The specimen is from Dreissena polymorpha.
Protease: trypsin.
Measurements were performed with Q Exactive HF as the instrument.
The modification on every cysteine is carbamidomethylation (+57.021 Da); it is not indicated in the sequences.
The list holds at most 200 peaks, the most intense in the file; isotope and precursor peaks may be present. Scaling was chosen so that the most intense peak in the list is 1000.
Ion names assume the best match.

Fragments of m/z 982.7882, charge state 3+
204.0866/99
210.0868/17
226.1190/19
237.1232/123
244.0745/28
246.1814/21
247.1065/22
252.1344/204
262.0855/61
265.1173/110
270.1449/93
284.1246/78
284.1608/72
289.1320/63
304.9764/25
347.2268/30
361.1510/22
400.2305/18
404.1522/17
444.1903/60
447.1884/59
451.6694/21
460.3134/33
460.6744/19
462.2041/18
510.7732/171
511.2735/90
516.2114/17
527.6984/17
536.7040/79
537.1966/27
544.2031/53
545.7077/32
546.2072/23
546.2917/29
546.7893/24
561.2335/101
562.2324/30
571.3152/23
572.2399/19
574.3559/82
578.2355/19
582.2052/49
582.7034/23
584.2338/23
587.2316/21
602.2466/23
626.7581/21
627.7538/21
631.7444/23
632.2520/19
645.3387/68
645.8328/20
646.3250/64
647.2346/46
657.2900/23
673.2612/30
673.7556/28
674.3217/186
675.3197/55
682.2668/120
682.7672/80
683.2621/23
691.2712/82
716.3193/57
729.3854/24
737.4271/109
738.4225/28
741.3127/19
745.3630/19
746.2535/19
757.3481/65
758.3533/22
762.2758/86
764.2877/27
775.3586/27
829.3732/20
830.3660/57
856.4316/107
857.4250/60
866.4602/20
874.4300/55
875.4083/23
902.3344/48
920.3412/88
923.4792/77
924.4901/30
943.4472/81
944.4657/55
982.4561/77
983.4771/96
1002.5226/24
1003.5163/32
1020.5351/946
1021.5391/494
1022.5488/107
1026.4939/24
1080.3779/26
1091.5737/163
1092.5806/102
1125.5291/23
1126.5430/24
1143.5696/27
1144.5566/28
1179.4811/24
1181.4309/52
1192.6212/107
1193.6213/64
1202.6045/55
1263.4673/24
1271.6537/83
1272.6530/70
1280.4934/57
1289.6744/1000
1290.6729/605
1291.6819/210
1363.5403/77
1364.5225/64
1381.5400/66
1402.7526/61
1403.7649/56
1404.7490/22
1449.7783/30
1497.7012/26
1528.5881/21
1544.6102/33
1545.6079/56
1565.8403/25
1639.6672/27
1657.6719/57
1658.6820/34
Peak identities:
mz,ion
246.18,y2 +VK
347.23,y3 +T
460.31,y4 +I
574.36,y5 +N
737.43,y6 +Y
866.46,y7 +E
923.48,y8 +G
1020.54,y9 +P
510.77,y9^2+
1091.57,y10 +A
546.29,y10^2+
1192.62,y11 +T
1289.67,y12 +P
645.34,y12^2+
1402.75,y13 +L
1565.84,y14 +Y
289.13,b2 +CK
404.15,b3 +D
647.23,b5 +NE
762.28,b6 +D
920.34,b8 +GT
460.67,b8^2+
1080.38,b9 +C
1181.43,b10 +T
1280.49,b11 +V
1381.54,b12 +T
691.27,b12^2+
1544.61,b13 +Y
1657.67,b14 +L
1002.52,y9-H2O
1003.52,y9-NH3
1271.65,y12-H2O
902.33,b8-H2O
451.67,b8-H2O^2+
582.21,b10-H2O^2+
1263.47,b11-NH3
631.74,b11-H2O^2+
1363.54,b12-H2O
1364.52,b12-NH3
682.27,b12-H2O^2+
764.29,b13-NH3^2+
1639.67,b14-H2O
226.12,APG internal
237.12,TY-CO internal
244.07,TC-H2O internal
247.11,TY-H2O internal
252.13,PTA-H2O internal
262.09,TC internal
265.12,TY internal
270.14,PTA internal
284.12,PGE internal
447.19,PGEY internal
462.20,TCTV internal
561.23,PGEYN internal
511.27,y9^2+ iso1
546.79,y10^2+ iso1
562.23,PGEYN internal iso1
582.70,b10-H2O^2+ iso1
632.25,b11-H2O^2+ iso1
682.77,b12-H2O^2+ iso1
924.49,y8 iso1
1021.54,y9 iso1
1022.55,y9 iso2
1092.58,y10 iso1
1193.62,y11 iso1
1272.65,y12-H2O iso1
1290.67,y12 iso1
1291.68,y12 iso2
1403.76,y13 iso1
1545.61,b13 iso1
1658.68,b14 iso1
Peptide call: CKDNEDGTCTVTYLPTAPGEYNITVK
Match confidence: near certain
Molecular formula: C125H196N32O46S2
Theoretical neutral mass: 2945.3423 Da
Precursor mass error: +0.2 ppm
Cleavages seen: 21 of 25
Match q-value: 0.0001
From protein: Uncharacterized protein (DPMN_118122, A0A9D4JN80)
Position in protein: 3107-3132
Residues whose order the peaks leave open: C1-K2, N4-E5, G7-T8, V25-K26